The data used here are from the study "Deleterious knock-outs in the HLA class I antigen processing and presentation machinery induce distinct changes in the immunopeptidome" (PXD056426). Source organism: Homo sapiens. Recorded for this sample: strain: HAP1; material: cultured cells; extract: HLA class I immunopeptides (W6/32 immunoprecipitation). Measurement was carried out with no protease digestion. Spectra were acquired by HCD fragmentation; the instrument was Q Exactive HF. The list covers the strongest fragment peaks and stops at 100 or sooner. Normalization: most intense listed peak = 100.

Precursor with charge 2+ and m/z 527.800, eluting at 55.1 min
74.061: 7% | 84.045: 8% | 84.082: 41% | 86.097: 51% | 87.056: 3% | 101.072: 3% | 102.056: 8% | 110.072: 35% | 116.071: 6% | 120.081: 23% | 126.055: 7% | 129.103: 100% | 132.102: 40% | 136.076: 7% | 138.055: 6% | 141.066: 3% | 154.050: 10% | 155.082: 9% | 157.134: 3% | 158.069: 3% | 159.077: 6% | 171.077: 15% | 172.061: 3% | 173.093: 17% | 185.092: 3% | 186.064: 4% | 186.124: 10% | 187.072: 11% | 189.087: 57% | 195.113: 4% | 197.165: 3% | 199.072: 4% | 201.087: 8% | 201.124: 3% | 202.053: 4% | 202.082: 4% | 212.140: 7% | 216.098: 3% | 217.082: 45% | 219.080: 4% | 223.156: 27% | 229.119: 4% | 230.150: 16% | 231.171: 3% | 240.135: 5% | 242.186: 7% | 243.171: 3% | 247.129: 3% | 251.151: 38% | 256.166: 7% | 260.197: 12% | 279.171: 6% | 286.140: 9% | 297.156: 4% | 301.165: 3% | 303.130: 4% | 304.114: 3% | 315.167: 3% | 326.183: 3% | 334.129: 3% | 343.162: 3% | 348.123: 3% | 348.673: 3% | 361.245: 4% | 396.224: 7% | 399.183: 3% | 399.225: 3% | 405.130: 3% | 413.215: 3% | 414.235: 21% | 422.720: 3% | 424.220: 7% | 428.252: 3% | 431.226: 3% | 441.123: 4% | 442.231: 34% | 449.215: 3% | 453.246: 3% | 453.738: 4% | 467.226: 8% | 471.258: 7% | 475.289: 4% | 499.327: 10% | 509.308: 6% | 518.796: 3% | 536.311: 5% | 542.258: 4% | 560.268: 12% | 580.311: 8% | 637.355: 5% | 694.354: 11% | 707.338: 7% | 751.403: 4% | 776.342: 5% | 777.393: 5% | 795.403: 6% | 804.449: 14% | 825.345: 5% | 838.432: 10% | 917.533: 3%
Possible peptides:
#1 HLSELNTKL 99%
Formula: C46H79N13O15; Protein match: Golgin subfamily A member 4 (GOLGA4, Q13439); Residues: 1673-1681; Measured neutral mass: 1053.585 Da
Peaks accounted for: 74.061 [imm T], 84.045 [imm E-H2O], 84.082 [imm K-NH3], 86.097 [imm L/I], 87.056 [imm N], 102.056 [imm E], 110.072 [imm H], 132.102 [y1+], 223.156 [a2+], 242.186 [y2-H2O+], 243.171 [y2-NH3+], 251.151 [b2+], 260.197 [y2+], 361.245 [y3+], 449.215 [b4-H2O+], 453.246 [b8-H2O++], 453.738 [b8-NH3++], 467.226 [b4+], 475.289 [y4+], 518.796 [precursor-H2O++], 580.311 [b5+], 694.354 [b6+], 777.393 [b7-H2O+], 795.403 [b7+], 804.449 [y7+], 917.533 [y8+]